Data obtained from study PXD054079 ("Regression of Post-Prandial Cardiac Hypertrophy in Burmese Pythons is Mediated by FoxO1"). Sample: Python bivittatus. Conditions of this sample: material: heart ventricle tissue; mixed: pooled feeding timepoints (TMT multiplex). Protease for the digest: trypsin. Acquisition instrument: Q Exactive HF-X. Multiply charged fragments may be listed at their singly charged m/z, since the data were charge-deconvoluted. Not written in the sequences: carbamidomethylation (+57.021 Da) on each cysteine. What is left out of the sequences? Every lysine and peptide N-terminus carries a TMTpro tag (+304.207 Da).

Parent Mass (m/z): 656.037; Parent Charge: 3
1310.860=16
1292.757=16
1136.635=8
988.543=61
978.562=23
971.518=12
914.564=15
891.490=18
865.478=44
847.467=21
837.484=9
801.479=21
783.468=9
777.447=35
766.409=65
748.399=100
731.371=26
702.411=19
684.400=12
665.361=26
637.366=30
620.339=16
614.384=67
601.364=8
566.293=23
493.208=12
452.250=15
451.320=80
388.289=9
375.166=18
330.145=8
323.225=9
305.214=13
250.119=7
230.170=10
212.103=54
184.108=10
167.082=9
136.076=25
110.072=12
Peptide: M[Oxidation]NVTVLPNYYK
Chance of being right: 0.99
Modified residues: oxidation on M1; Elemental formula: C78[13C]14H146N16[15N]4O24S; Calculated monoisotopic mass: 1965.0891 Da; Matched intensity: 82%; Organism: Python bivittatus; Precursor neutral mass: 1965.089 Da; Stretches of unproven order: none
Peak labels:
1310.860=16 = unknown
1292.757=16 = unknown
1136.635=8 = unknown
988.543=61 = y5+
978.562=23 = b6+
971.518=12 = y5-NH3+
914.564=15 = b6-CH4SO+
891.490=18 = y4+
865.478=44 = b5+
847.467=21 = b5-H2O+
837.484=9 = a5+
801.479=21 = b5-CH4SO+
783.468=9 = unknown
777.447=35 = y3+
766.409=65 = b4+
748.399=100 = b4-H2O+
731.371=26 = unknown
702.411=19 = b4-CH4SO+
684.400=12 = unknown
665.361=26 = b3+
637.366=30 = a3+
620.339=16 = unknown
614.384=67 = y2+
601.364=8 = b3-CH4SO+
566.293=23 = b2+
493.208=12 = unknown
452.250=15 = b1+
451.320=80 = y1+
388.289=9 = unknown
375.166=18 = internal PNY
330.145=8 = unknown
323.225=9 = unknown
305.214=13 = whole tag
250.119=7 = unknown
230.170=10 = unknown
212.103=54 = internal PN
184.108=10 = internal PN-CO
167.082=9 = unknown
136.076=25 = immonium Y
110.072=12 = unknown